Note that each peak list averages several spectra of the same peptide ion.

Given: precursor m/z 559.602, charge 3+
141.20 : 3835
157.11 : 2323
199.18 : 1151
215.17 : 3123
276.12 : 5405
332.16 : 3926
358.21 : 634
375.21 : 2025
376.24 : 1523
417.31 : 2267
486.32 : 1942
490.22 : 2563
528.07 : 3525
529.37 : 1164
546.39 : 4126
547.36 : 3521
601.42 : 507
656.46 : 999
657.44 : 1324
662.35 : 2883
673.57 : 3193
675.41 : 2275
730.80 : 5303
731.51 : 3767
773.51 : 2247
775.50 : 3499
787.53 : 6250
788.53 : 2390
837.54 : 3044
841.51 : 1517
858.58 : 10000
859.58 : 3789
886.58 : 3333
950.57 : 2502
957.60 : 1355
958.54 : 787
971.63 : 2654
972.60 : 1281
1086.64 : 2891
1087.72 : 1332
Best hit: SEDVC(cam)DIALQENRK (99%)
Elemental formula: C67H113N21O27S; Calculated mass: 1675.7835 Da; Cleavages seen: 8 of 13
Identified fragments: y3 (417.31), y4 (546.39), y6 (787.53), y7 (858.58), y8 (971.63), y8++ (486.32), y9 (1086.64), y11++ (673.57), y12++ (730.80), b3 (332.16), y4-NH3 (529.37), y5-H2O (656.46), y5-NH3 (657.44), y7-NH3 (841.51), b2-H2O (199.18), y6 isotope (788.53), y7 isotope (859.58), y8 isotope (972.60), y9 isotope (1087.72)

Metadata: Species: Zea mays. Ions fragmented via HCD. Fragment m/z values are accurate only to about 0.5.